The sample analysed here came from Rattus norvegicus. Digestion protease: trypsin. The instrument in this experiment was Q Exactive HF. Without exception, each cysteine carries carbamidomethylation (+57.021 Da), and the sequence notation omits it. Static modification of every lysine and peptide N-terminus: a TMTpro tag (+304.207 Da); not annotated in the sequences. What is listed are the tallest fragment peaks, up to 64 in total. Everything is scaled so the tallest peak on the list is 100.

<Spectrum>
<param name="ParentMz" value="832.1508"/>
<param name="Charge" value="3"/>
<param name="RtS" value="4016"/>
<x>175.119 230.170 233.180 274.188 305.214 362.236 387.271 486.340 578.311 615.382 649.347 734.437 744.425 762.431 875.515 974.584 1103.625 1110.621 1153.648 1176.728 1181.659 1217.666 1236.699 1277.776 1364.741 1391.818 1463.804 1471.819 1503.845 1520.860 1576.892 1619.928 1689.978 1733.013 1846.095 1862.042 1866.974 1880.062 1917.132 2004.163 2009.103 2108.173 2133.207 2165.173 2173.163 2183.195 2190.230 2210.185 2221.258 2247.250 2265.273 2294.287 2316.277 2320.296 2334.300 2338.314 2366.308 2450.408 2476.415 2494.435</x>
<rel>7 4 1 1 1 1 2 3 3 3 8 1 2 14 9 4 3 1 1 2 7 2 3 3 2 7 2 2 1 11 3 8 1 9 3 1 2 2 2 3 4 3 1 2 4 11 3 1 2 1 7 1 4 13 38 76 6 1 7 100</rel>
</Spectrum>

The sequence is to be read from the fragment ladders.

Precursor m/z 832.1508, charge 3+, neutral mass 2493.431 Da.

The y-ion series, read from the C-terminus, with a start of 19.018 (water plus a proton):
y1 175.119: +156.101 = R
y2 274.188: +99.069 = V
y3 387.271: +113.083 = L/I
y4 486.340: +99.069 = V
y5 615.382: +129.042 = E
y6 744.425: +129.043 = E
y7 1176.728: +432.303 = K(+304.21)
y8 1277.776: +101.048 = T
y9 1391.818: +114.042 = N
y10 1520.860: +129.042 = E
y11 1619.928: +99.068 = V
y12 1733.013: +113.085 = L/I
y13 1846.095: +113.082 = L/I
y14 1917.132: +71.037 = A
y15 2004.163: +87.031 = S
y16 2133.207: +129.044 = E
Delta (MH+ - last y): 361.23 = G with the terminal +304.21

b series, N-terminal residue first, counted from a proton (1.007):
b1 362.236: +361.229 = G with the terminal +304.21
b3 578.311: +216.075 = a mass that would fit D + T, or E + S
b4 649.347: +71.036 = A
b5 762.431: +113.084 = L/I
b6 875.515: +113.084 = L/I
b7 974.584: +99.069 = V
b8 1103.625: +129.041 = E
b9 1217.666: +114.041 = N
b(n) 1880.062: +662.396 = a gap (residues unknown)
b(n) 2009.103: +129.041 = E
b(n) 2108.173: +99.070 = V
b(n) 2221.258: +113.085 = L/I
The gap from the last b ion to the whole peptide (MH+, less water) is 255.17, which corresponds to a mass that would fit R + V

The peptide comes out as GESAILVENTKEEVIVR, calculated mass 2493.430 Da. The mass differences alone cannot distinguish L from I.

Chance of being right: 99%
Annotation: y1 = 175.119; y2 = 274.188; tag ion = 305.214; b1 = 362.236; y3 = 387.271; y4 = 486.340; b3 = 578.311; y5 = 615.382; b4 = 649.347; a5 = 734.437; y6 = 744.425; b5 = 762.431; b6 = 875.515; b7 = 974.584; b8 = 1103.625; y7 = 1176.728; b9 = 1217.666; y8 = 1277.776; y9 = 1391.818; y10-NH3 = 1503.845; y10 = 1520.860; y11 = 1619.928; y12 = 1733.013; y13 = 1846.095; b12-H2O = 1862.042; b12 = 1880.062; y14 = 1917.132; y15 = 2004.163; b13 = 2009.103; b14 = 2108.173; y16 = 2133.207; b15 = 2221.258; parent = 2494.435